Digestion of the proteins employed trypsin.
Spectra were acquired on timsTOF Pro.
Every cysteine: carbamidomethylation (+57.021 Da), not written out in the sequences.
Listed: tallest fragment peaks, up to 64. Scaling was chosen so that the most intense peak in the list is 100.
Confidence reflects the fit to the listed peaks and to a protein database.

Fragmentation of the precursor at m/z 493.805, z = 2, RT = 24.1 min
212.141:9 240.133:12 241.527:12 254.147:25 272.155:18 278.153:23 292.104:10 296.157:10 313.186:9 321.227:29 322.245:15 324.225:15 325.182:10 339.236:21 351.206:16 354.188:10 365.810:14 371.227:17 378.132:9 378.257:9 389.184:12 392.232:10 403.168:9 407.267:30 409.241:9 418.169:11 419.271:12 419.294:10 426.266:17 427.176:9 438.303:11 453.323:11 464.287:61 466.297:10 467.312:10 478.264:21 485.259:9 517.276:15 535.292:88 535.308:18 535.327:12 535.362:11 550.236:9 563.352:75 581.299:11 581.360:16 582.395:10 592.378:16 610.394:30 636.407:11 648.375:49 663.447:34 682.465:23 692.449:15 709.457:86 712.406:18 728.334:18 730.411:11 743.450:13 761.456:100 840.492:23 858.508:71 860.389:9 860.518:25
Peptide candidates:
1. KPLIGTVMK (99%)
Mods: none
Backbone bonds with an ion: 8 of 8
Neutral mass: 985.595 Da
Order not shown by the fragments: none
Identified fragments: y(2) (278.153), b(3)-H2O (321.227), internal PLI (324.225), b(3) (339.236), internal IGTV (371.227), internal GTVM (389.184), y(4) (478.264), y(5)-H2O (517.276), y(5) (535.292), internal PLIGTV (581.360), a(6) (582.395), b(6)-H2O (592.378), b(6) (610.394), y(6) (648.375), b(7) (709.457), y(7)-H2O (743.450), y(7) (761.456), b(8) (840.492), y(8) (858.508)